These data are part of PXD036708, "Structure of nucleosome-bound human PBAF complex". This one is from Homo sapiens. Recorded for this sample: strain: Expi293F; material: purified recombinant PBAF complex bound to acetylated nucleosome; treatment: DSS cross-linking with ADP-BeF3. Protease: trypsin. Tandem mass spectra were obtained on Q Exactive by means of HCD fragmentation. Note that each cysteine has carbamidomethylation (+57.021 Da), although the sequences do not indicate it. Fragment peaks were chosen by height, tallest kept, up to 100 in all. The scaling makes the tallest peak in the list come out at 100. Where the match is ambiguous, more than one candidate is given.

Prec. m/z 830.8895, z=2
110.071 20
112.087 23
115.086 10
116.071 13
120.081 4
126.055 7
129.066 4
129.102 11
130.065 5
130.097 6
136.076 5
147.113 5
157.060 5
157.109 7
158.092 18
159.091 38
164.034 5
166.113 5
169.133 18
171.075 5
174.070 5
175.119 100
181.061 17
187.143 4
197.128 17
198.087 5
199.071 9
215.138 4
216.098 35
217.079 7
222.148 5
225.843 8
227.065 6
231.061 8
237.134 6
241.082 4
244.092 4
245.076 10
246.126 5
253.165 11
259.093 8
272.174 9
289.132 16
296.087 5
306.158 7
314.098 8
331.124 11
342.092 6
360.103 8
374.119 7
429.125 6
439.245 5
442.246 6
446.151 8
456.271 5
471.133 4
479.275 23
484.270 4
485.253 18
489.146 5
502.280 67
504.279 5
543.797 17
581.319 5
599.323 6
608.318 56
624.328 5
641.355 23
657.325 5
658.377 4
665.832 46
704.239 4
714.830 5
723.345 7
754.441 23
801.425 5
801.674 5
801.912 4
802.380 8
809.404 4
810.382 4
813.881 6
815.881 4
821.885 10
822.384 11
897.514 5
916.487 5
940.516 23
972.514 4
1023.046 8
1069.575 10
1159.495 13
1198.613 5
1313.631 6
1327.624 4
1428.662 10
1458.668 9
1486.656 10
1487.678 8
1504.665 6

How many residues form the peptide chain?
Its length is 13 residues.

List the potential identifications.
SQDDEEWLRPVMR (prob. 99%)

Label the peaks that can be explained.
- y1, 175.119
- y2, 306.158
- y4, 502.280
- y5, 658.377
- y7++, 479.275
- y8++, 543.797
- y9++, 608.318
- y10++, 665.832
- y11++, 723.345
- b2, 216.098
- b3, 331.124
- b4, 446.151
- b6, 704.239
- b9, 1159.495
- b12, 1486.656
- y1-H2O, 157.109
- y1-NH3, 158.092
- y2-NH3, 289.132
- y4-H2O, 484.270
- y4-NH3, 485.253
- y5-NH3, 641.355
- y6-NH3, 754.441
- y7-NH3, 940.516
- y9-NH3, 1198.613
- y10-NH3, 1313.631
- y11-NH3, 1428.662
- y11-NH3++, 714.830
- b2-H2O, 198.087
- b2-NH3, 199.071
- b3-NH3, 314.098
- b4-NH3, 429.125
- a12, 1458.668
- precursor-H2O++, 821.885
- precursor-NH3++, 822.384
- int PV-CO, 169.133
- int PV, 197.128
- int DE-H2O, 227.065
- int DD, 231.061
- int EE-H2O, 241.082
- int QD, 244.092
- int DE, 245.076
- int EE, 259.093
- int DDE-H2O, 342.092
- int DDE, 360.103
- int DEE, 374.119
- int WLR, 456.271
- int DDEE, 489.146
- immonium R-NH3, 112.087
- immonium W, 159.091